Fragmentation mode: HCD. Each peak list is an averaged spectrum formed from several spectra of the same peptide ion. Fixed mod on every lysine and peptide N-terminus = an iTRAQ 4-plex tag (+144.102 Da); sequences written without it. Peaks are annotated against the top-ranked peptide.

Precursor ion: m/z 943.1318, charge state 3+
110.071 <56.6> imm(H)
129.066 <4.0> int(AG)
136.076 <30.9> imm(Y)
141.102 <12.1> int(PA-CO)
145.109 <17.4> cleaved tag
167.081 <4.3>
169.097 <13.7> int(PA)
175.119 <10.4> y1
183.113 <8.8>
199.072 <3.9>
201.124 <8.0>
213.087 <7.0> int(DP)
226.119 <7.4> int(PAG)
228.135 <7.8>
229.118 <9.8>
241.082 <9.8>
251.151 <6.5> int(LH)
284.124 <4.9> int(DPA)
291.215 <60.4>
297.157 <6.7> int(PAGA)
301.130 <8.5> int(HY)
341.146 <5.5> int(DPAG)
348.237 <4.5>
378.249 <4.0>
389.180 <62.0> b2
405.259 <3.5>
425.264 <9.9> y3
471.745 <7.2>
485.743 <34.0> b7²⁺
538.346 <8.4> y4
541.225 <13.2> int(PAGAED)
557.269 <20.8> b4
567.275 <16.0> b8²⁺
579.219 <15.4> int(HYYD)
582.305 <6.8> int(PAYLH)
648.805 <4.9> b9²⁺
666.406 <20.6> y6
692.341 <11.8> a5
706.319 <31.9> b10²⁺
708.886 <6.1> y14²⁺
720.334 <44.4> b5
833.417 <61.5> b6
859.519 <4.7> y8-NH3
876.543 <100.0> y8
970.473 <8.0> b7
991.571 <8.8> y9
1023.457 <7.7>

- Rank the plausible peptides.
  EDPAYLHYYDPAGAEDPLGAIHLR, probability 0.99

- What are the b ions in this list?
  b2, b4, b5, b6, b7, b8, b9 and b10.

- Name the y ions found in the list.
  y1, y3, y4, y6, y8, y9 and y14.

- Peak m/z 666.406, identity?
  Peak m/z 666.406 -> y6: the last 6 residues (GAIHLR), charge 1+.